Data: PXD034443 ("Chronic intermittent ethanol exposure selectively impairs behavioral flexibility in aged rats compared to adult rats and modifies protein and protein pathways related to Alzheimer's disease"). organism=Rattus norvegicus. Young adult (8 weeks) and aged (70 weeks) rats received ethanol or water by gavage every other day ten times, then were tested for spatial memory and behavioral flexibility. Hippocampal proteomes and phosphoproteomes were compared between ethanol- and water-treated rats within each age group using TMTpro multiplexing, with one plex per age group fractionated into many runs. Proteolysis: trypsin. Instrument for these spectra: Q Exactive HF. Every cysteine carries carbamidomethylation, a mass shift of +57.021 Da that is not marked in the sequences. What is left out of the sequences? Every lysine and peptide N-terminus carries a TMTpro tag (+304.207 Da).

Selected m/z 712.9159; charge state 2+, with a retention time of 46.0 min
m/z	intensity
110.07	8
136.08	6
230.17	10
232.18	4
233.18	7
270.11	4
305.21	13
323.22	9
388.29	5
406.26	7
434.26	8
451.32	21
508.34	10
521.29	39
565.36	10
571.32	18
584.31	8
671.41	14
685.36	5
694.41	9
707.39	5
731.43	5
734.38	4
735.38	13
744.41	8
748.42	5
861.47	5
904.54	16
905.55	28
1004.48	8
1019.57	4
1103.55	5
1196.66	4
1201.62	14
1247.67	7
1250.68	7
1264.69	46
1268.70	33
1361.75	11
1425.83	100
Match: TDPLENK
Match probability: 99%
Modifications: only the fixed ones; Molecular formula: C50[13C]14H107N11[15N]4O20; Calculated mass: 1423.8168 Da; Precursor mass error: +0.3 ppm; Intensity explained: 23%; Source protein: Calcium/calmodulin-dependent protein kinase type IV (Camk4, P13234); Position in protein: 365-371; Protein's organism: Rattus norvegicus
Ion assignments:
b2 521.29
y1 451.32
y5 904.54
cleaved tag 305.21
y2 565.36
y3 694.41
b1 406.26
b4 731.43
y6 1019.57